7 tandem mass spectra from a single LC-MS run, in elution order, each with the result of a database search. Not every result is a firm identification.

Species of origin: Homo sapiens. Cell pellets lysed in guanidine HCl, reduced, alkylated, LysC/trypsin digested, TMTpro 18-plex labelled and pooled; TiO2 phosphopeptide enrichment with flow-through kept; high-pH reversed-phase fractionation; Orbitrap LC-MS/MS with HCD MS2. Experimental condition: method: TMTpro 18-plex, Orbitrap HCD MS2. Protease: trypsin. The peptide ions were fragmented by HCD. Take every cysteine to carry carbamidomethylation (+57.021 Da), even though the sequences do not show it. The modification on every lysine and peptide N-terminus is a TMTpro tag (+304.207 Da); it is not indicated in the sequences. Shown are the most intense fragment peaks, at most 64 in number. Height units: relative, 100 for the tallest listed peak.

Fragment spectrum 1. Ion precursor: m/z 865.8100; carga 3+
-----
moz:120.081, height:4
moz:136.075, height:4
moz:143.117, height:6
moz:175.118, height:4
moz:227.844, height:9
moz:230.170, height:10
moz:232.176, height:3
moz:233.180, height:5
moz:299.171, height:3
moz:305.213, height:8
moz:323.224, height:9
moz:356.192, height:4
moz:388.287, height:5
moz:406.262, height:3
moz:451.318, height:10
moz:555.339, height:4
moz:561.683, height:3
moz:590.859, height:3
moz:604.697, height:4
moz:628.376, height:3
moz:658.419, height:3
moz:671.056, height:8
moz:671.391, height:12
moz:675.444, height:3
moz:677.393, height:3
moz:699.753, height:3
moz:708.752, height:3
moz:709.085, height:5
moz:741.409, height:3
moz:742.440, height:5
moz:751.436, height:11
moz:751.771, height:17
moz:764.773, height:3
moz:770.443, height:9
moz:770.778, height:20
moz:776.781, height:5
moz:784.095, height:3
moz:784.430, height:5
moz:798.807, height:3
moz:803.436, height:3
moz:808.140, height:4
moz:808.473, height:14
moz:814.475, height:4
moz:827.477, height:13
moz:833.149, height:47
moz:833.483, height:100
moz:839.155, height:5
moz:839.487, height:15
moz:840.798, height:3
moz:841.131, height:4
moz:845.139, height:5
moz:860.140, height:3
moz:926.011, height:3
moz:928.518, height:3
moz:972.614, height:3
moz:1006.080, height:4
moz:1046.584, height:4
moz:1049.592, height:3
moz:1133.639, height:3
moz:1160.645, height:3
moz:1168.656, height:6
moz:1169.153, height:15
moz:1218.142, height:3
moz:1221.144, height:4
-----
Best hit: TLRPLSHAKS[Phospho]EAELQGLG
ID confidence: 90%
Fragment annotation: 833.483 -> precursor-H3PO4 3+ iso1, 833.149 -> precursor-H3PO4 3+, 305.213 -> cleaved tag, 1046.584 -> y17-H3PO4 2+, 1006.080 -> b13-H3PO4 2+, 555.339 -> b7 2+, 356.192 -> y4-H2O, 675.444 -> b3, 860.140 -> precursor-NH3 3+, 658.419 -> b3-NH3, 972.614 -> b6, 406.262 -> b1, 590.859 -> b8 2+

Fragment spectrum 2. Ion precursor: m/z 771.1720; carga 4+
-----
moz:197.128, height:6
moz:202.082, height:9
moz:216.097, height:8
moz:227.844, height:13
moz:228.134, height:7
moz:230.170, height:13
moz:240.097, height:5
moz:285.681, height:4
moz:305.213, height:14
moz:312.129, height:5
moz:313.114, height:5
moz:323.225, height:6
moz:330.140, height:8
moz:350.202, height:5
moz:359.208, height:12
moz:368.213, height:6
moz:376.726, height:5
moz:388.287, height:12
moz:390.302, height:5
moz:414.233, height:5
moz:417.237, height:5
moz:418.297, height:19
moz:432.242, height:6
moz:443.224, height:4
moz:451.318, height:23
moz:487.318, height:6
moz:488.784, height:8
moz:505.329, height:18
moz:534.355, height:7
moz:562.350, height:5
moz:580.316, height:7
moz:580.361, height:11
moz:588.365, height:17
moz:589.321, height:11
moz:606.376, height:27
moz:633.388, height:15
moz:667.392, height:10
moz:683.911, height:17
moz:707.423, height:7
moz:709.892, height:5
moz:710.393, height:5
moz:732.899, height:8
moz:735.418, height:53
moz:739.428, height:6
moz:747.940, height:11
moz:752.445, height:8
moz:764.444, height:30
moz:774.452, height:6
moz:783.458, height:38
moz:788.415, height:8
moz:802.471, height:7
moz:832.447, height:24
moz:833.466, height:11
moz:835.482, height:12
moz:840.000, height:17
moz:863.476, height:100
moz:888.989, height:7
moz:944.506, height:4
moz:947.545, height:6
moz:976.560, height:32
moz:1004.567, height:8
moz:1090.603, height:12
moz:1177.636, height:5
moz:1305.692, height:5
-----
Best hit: LSTEQINSQIAQTKS[Phospho]PSEK
ID confidence: 99%
Fragment annotation: 863.476 -> b5, 735.418 -> b4, 783.458 -> y9-H3PO4 2+, 976.560 -> b6, 764.444 -> y4, 606.376 -> b3, 832.447 -> y9 2+, 451.318 -> y1, 418.297 -> b1, 505.329 -> b2, 840.000 -> y10-H3PO4 2+, 588.365 -> b3-H2O, 683.911 -> y7-H3PO4 2+, 633.388 -> y6-H3PO4 2+, 305.213 -> cleaved tag, 1090.603 -> b7, 835.482 -> a5, 747.940 -> y8-H3PO4 2+, 580.361 -> y2, 833.466 -> y5-H3PO4, 667.392 -> y3, 202.082 -> NS internal, 788.415 -> y8-NH3 2+, 330.140 -> NSQ internal, 216.097 -> SQ internal, 1004.567 -> y13-H3PO4 2+, 732.899 -> y7 2+, 888.989 -> y10 2+, 228.134 -> IN internal, 534.355 -> TK internal, 707.423 -> a4, 947.545 -> y12-H3PO4 2+, 487.318 -> b2-H2O, 390.302 -> a1, 312.129 -> NSQ-H2O internal, 562.350 -> y2-H2O, 1305.692 -> b9, 417.237 -> y5-H3PO4 2+, 414.233 -> IAQT internal, 1177.636 -> b8, 443.224 -> QINS internal, 944.506 -> y11-NH3 2+

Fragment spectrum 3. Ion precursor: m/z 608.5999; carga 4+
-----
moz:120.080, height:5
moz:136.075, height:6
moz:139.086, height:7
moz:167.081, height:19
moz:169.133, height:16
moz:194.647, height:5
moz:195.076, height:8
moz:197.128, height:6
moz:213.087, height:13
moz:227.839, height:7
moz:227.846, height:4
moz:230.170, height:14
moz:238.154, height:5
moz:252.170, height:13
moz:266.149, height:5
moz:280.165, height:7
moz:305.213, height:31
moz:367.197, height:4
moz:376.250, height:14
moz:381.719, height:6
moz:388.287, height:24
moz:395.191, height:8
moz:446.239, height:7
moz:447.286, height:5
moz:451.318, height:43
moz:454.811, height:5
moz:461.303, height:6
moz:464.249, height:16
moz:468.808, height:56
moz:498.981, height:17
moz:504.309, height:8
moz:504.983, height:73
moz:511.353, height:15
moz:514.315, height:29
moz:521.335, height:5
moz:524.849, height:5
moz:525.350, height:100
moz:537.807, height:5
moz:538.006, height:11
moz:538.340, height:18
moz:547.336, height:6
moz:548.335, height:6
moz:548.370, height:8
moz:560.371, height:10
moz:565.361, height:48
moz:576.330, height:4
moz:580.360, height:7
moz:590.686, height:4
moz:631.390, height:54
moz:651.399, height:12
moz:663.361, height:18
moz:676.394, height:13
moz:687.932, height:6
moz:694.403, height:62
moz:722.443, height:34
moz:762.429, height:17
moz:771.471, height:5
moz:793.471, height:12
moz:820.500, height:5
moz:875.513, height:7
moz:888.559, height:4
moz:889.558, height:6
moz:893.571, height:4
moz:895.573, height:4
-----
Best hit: AQKLPDLS[Phospho]PVENK
ID confidence: 99%
Fragment annotation: 525.350 -> b4 2+, 694.403 -> y3, 468.808 -> b3 2+, 631.390 -> b6 2+, 565.361 -> y2, 451.318 -> y1, 722.443 -> b8-H3PO4 2+, 305.213 -> cleaved tag, 762.429 -> b8-H2O 2+, 169.133 -> PV-CO internal, 376.250 -> b1, 676.394 -> y3-H2O, 213.087 -> PD internal, 793.471 -> y4, 504.309 -> b2, 548.335 -> y2-NH3, 687.932 -> b7 2+, 197.128 -> PV internal, 820.500 -> b10-H3PO4 2+

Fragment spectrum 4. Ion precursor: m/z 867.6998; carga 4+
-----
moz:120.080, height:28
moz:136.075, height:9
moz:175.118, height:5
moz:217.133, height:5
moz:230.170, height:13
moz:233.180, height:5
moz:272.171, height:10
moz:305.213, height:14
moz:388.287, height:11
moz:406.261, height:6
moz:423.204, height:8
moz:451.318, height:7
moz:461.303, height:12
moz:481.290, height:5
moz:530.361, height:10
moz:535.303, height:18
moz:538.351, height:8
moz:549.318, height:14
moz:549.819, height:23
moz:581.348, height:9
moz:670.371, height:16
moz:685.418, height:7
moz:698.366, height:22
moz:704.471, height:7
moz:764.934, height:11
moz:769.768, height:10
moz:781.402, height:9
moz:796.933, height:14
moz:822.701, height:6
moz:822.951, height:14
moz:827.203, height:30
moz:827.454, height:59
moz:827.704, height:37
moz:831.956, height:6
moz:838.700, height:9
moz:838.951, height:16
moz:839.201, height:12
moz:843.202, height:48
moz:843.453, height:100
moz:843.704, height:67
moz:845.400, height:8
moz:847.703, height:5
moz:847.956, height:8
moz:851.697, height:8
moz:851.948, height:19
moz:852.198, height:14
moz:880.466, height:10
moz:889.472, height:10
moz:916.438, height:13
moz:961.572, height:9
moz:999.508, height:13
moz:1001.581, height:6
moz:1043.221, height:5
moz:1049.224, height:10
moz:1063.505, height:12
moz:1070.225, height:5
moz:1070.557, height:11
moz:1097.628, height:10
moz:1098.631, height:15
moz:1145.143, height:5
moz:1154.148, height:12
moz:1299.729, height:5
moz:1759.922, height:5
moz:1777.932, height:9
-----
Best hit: TEYM[Oxidation]AFPKPFES[Phospho]SSSIGAEKPR
ID confidence: 40%
Close rivals: TEYM[Oxidation]AFPKPFESSS[Phospho]SIGAEKPR - 30%; TEYM[Oxidation]AFPKPFESS[Phospho]SSIGAEKPR - 25%
Fragment annotation under the best match: 843.453 -> precursor-H3PO4 4+ iso1, 843.704 -> precursor-H3PO4 4+ iso2, 843.202 -> precursor-H3PO4 4+, 120.080 -> immonium F, 698.366 -> b3, 851.948 -> precursor-CH4SO 4+ iso1, 535.303 -> b2, 670.371 -> a3, 305.213 -> cleaved tag, 852.198 -> precursor-CH4SO 4+ iso2, 796.933 -> b8 2+, 916.438 -> b5, 999.508 -> b6-CH4SO, 1154.148 -> y16-H3PO4 2+, 1063.505 -> b6, 272.171 -> y2, 889.472 -> y14-H3PO4 2+, 961.572 -> y6, 781.402 -> b4-CH4SO, 136.075 -> immonium Y, 581.348 -> y8 2+, 1777.932 -> y14-H3PO4, 845.400 -> b4, 851.697 -> precursor-CH4SO 4+, 704.471 -> y3, 406.261 -> b1, 481.290 -> y6 2+, 175.118 -> y1

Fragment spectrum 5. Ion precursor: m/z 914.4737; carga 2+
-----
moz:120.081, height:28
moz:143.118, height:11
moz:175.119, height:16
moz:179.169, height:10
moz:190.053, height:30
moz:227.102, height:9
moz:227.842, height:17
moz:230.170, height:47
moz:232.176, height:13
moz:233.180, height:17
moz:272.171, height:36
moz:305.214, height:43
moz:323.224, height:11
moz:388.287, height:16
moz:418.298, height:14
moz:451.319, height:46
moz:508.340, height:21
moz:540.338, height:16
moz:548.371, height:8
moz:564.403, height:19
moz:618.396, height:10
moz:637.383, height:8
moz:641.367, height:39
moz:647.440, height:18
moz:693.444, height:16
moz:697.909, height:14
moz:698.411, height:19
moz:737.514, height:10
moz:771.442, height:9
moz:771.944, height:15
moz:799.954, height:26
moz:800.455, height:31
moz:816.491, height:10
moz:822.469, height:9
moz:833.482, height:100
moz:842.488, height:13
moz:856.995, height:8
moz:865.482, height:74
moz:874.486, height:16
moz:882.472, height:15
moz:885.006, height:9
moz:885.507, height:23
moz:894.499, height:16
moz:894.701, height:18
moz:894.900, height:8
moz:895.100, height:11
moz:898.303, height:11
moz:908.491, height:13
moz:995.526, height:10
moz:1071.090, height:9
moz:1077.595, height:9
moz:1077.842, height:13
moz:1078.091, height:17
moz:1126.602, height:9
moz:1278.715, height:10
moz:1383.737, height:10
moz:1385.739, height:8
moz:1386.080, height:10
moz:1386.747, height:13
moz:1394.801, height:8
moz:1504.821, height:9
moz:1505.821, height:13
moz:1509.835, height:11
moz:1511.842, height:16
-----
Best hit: M[Oxidation]GLLSPSGIGGVS[Phospho]PR
ID confidence: 75%
Close rivals: M[Oxidation]GLLSPS[Phospho]GIGGVSPR - 10%
Fragment annotation under the best match: 865.482 -> precursor-H3PO4 2+, 305.214 -> cleaved tag, 272.171 -> y2, 175.119 -> y1, 882.472 -> precursor-CH4SO 2+, 908.491 -> y10-H3PO4, 995.526 -> y11-H3PO4, 1278.715 -> y14-H3PO4, 822.469 -> b5

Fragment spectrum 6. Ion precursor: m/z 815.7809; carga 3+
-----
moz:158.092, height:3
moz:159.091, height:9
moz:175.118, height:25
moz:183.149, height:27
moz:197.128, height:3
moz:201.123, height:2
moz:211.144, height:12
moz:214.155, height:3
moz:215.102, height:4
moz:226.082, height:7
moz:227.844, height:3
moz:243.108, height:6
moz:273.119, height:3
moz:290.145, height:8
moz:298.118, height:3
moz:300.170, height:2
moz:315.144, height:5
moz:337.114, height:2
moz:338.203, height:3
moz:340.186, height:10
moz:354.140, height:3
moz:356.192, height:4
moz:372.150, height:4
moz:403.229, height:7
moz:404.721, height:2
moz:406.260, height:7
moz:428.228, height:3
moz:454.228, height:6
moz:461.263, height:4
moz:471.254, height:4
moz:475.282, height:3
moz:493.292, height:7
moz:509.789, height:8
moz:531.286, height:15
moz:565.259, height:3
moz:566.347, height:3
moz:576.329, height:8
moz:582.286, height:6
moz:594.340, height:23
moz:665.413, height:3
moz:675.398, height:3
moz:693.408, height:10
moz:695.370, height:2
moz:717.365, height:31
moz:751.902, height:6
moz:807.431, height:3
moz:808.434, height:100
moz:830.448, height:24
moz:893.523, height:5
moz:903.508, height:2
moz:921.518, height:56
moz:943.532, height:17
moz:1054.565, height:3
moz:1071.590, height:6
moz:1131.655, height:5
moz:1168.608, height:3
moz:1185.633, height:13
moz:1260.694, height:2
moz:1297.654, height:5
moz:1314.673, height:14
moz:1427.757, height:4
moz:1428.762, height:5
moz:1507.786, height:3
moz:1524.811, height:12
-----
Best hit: TSTVDLPIENQLLWQIDR
ID confidence: 99%
Fragment annotation: 808.434 -> b5, 921.518 -> b6, 717.365 -> y5, 183.149 -> LP-CO internal, 175.118 -> y1, 830.448 -> y6, 594.340 -> b3, 943.532 -> y7, 531.286 -> y4, 1314.673 -> y10, 1185.633 -> y9, 211.144 -> LP internal, 1524.811 -> y12, 340.186 -> PIE internal, 693.408 -> b4, 159.091 -> immonium W, 576.329 -> b3-H2O, 290.145 -> y2, 493.292 -> b2, 403.229 -> y3, 406.260 -> b1, 243.108 -> NQ internal, 582.286 -> PIENQ internal, 454.228 -> PIEN internal, 1071.590 -> y8, 1297.654 -> y10-NH3, 1131.655 -> b8, 893.523 -> a6, 1428.762 -> y11 iso1, 315.144 -> WQ internal, 1427.757 -> y11, 356.192 -> NQL internal, 372.150 -> ENQ internal, 215.102 -> VD internal, 354.140 -> ENQ-H2O internal, 273.119 -> y2-NH3, 566.347 -> a3, 158.092 -> y1-NH3, 1054.565 -> y8-NH3, 1507.786 -> y12-NH3, 1168.608 -> y9-NH3, 475.282 -> b2-H2O, 665.413 -> a4, 428.228 -> LWQ internal, 675.398 -> b4-H2O, 695.370 -> PIENQL internal, 903.508 -> b6-H2O, 300.170 -> LW internal, 1260.694 -> b9, 201.123 -> TV internal

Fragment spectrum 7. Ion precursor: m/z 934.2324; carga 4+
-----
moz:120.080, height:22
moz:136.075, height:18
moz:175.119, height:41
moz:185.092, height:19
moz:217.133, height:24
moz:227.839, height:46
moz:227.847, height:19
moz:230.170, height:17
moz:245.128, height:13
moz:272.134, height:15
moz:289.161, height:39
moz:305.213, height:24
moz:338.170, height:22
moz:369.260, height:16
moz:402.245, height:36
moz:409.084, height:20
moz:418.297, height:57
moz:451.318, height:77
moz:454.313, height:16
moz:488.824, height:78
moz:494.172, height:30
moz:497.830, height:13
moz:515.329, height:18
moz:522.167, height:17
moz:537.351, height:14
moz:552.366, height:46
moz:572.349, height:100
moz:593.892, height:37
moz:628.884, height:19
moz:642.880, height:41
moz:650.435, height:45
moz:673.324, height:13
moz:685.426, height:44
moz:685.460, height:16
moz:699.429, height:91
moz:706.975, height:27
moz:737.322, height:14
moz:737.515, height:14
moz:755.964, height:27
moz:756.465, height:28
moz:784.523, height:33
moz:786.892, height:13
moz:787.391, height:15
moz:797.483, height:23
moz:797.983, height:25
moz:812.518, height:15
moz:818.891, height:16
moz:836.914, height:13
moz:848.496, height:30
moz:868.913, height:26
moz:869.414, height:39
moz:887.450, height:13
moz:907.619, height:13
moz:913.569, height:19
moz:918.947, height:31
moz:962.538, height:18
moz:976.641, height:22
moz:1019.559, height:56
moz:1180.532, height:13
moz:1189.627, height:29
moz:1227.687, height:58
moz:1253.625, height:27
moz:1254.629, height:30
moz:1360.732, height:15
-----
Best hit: KAVS[Phospho]PLLLTTTNSS[Phospho]EGLSM[Oxidation]GNYIGLINR
ID confidence: 25%
Close rivals: KAVS[Phospho]PLLLT[Phospho]TTNSSEGLSM[Oxidation]GNYIGLINR - 25%; KAVS[Phospho]PLLLTTTNS[Phospho]SEGLSM[Oxidation]GNYIGLINR - 25%; KAVS[Phospho]PLLLTTT[Phospho]NSSEGLSM[Oxidation]GNYIGLINR - 15%
Fragment annotation under the best match: 572.349 -> y5, 488.824 -> b4-H3PO4 2+, 1019.559 -> y9, 650.435 -> b7-H3PO4 2+, 175.119 -> y1, 642.880 -> b6 2+, 289.161 -> y2, 593.892 -> b6-H3PO4 2+, 402.245 -> y3, 848.496 -> y7, 1254.629 -> y11 iso1, 1189.627 -> y11-CH4SO, 756.465 -> b8 2+ iso1, 706.975 -> b8-H3PO4 2+, 1253.625 -> y11, 755.964 -> b8 2+, 797.983 -> b9-H2O 2+ iso1, 305.213 -> cleaved tag, 797.483 -> b9-H2O 2+, 976.641 -> b4-H3PO4, 136.075 -> immonium Y, 515.329 -> y4, 962.538 -> y8, 454.313 -> b3 2+, 369.260 -> b1 2+, 272.134 -> y2-NH3, 537.351 -> b5-H3PO4 2+, 737.515 -> b1, 907.619 -> b3